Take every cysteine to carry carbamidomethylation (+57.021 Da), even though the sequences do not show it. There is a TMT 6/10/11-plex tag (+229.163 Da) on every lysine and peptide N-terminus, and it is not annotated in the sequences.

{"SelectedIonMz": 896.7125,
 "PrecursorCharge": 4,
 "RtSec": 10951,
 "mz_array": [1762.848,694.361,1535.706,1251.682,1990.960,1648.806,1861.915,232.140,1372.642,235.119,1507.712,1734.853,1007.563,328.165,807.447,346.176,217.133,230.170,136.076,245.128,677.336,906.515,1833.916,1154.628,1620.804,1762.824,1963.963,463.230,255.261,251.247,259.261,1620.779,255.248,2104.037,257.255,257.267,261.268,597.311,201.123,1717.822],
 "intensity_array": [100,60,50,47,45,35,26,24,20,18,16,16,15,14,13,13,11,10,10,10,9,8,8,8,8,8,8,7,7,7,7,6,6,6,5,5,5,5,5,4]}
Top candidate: FTMYRPESMYLNVELQTPFTVIPHLN[Deamidated]GR
Reliability: likely, 80%
Also possible: another sequence or form - long shot, 20%
Precursor neutral mass: 3582.821 Da
Identified fragments:
136.08: imm. Y
201.12: TV internal
217.13: PF-CO internal
230.17: tag ion
232.14: y2
235.12: PH internal
245.13: PF internal
328.17: TPF-H2O internal
346.18: TPF internal
463.23: PHLN[Deamidated] internal
597.31: y5
677.34: y6-NH3
694.36: y6
807.45: y7
906.52: y8
1007.56: y9
1154.63: y10
1251.68: y11
1620.80: a11
1648.81: b11
1734.85: a12
1762.85: b12
1833.92: a13
1861.92: b13
1990.96: b14
2104.04: b15

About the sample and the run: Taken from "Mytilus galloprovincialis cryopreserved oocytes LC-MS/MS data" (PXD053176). Sample origin: Mytilus galloprovincialis. The sample: material: oocytes; multiplexed conditions: seawater control, DMSO 1.5 M, ethylene glycol 1.5 M, each cryoprotectant with flash freezing or monitored slow freezing; fraction: 8. Digested with trypsin. Source instrument: LTQ Orbitrap Elite.